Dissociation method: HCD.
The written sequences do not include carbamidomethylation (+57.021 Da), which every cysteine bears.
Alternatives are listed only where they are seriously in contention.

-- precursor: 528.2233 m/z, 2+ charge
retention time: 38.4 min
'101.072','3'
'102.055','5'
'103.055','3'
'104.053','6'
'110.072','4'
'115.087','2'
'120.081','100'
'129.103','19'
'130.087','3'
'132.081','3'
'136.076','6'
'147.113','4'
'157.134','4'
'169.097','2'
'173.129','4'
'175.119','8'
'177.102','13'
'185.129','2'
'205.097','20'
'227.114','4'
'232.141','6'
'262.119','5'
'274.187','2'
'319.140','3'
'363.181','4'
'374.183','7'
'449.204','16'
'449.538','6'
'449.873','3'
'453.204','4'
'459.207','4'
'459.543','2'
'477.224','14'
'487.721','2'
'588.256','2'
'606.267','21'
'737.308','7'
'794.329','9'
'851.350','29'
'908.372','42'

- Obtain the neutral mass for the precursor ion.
  1054.432 Da, where the mass equals 2 times (m/z − 1.00728).

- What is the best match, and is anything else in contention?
  - FGGGMENMGR, near certain

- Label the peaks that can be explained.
  - 120.081: imm(F)
- 908.372: y9
- 851.350: y8
- 606.267: y5
- 205.097: b2
- 477.224: y4
- 177.102: a2
- 794.329: y7
- 175.119: y1
- 737.308: y6
- 232.141: y2
- 104.053: imm(M)
- 262.119: b3
- 102.055: imm(E)
- 363.181: y3
- 319.140: b4
- 588.256: y5-H2O

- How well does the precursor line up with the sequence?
  We calculate m/z 528.2235, so the error is -0.4 ppm.

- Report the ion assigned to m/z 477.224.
  The peak at m/z 477.224 comes from y4, that is, the last 4 residues (NMGR), charge 1+.